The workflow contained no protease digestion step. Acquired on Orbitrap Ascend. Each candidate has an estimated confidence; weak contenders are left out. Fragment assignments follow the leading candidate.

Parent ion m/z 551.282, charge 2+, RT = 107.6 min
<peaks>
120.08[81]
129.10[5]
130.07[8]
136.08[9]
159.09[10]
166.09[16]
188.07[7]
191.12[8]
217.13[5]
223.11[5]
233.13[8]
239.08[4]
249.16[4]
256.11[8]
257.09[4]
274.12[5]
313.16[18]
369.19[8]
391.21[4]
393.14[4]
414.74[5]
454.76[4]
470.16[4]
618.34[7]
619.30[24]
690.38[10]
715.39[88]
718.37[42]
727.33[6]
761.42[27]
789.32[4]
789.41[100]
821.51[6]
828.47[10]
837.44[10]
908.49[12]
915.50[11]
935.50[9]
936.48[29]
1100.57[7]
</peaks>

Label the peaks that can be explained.
y1 = 166.09, y2 = 313.16, b3 = 391.21, b5 = 619.30, b6 = 718.37, b7 = 789.41, b8 = 936.48, a6 = 690.38, a7 = 761.42, a8 = 908.49, immonium F = 120.08, immonium Y = 136.08

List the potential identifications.
RYAPMVAFF [0.99]